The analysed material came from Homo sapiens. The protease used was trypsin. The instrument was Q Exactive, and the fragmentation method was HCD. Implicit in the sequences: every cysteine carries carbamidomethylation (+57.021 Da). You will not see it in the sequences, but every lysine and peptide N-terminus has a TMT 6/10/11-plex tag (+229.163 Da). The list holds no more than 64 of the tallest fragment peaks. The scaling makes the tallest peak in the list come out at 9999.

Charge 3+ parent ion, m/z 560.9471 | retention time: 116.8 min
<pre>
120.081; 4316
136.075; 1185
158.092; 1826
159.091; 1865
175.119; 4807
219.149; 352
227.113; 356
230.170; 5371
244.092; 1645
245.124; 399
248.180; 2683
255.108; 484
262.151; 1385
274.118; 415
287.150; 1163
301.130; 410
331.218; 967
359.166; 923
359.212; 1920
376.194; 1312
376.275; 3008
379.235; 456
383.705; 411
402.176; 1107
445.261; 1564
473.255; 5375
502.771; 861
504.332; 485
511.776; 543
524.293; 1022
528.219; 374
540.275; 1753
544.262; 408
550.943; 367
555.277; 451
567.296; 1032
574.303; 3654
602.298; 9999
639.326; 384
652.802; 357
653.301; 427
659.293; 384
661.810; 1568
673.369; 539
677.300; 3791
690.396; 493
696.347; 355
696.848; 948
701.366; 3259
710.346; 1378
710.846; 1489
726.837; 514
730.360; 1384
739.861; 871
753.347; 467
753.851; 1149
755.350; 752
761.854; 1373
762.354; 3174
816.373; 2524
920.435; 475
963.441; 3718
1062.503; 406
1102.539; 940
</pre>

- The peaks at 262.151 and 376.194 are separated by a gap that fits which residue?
  The difference is 114.043, which corresponds to asparagine (N), residue mass 114.043.

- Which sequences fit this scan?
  {"ENEVFRDWNSR": 0.99}

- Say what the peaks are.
  175.119 = y1; 262.151 = y2; 376.194 = y3; 677.300 = y5; 540.275 = y8²⁺; 661.810 = y10²⁺; 359.212 = b1; 473.255 = b2; 602.298 = b3; 701.366 = b4; 502.771 = b6²⁺; 710.346 = b9²⁺; 158.092 = y1-NH3; 245.124 = y2-NH3; 359.166 = y3-NH3; 544.262 = y4-H2O; 659.293 = y5-H2O; 816.373 = y6-NH3; 963.441 = y7-NH3; 1062.503 = y8-NH3; 653.301 = y10-NH3²⁺; 1102.539 = b7-NH3; 331.218 = a1; 445.261 = a2; 574.303 = a3; 673.369 = a4; 555.277 = prec-NH3³⁺; 244.092 = internal NE; 301.130 = internal WN; 120.081 = F immonium; 159.091 = W immonium; 230.170 = cleaved tag; 710.846 = b9²⁺ isotope

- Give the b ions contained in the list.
  b1, b2, b3, b4, b6 and b9.

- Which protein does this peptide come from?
  Zinc finger CCCH domain-containing protein 18 (ZC3H18, Q86VM9), residues 344 to 354.